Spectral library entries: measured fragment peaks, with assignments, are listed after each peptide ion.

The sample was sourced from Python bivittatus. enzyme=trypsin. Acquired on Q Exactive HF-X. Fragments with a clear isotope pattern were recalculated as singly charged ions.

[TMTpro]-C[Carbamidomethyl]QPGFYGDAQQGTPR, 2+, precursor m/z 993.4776
175.119 = 21 y1
230.170 = 57
232.177 = 11
233.180 = 28
255.145 = 76 y2-NH3
272.172 = 60 y2
305.214 = 44 intact tag
374.236 = 26
430.241 = 32 y4
437.250 = 53 a1
465.245 = 224 b1
482.272 = 45
502.295 = 45
558.300 = 26 y5
565.309 = 102 a2
593.304 = 291 b2
637.261 = 18 internal PGFYGD
686.359 = 19 y6
713.369 = 35
747.378 = 28 b4
757.395 = 433 y7
866.452 = 36 a5
872.423 = 19 y8
894.447 = 67 b5
929.444 = 69 y9
984.972 = 29 precursor-NH3²⁺
1029.513 = 12 a6
1057.510 = 38 b6
1092.506 = 71 y10
1229.558 = 83 b8
1239.575 = 27 y11
1296.598 = 55 y12
1301.597 = 21
1349.623 = 31
1375.637 = 18 y13-H2O
1377.630 = 14
1393.650 = 408 y13
1428.653 = 18 b10
1503.693 = 17 y14-H2O
1504.700 = 20 y14-H2O M+1
1505.685 = 38
1522.713 = 52
1614.740 = 12
1682.742 = 32
1715.782 = 12
1754.779 = 21
1757.786 = 39
1781.789 = 28
1786.803 = 29
1808.790 = 52
1812.801 = 85
1825.812 = 330
1830.828 = 595
1854.808 = 20
1858.819 = 17
1894.930 = 11
1942.921 = 59
1969.924 = 67
1986.948 = 999
Conf.: firm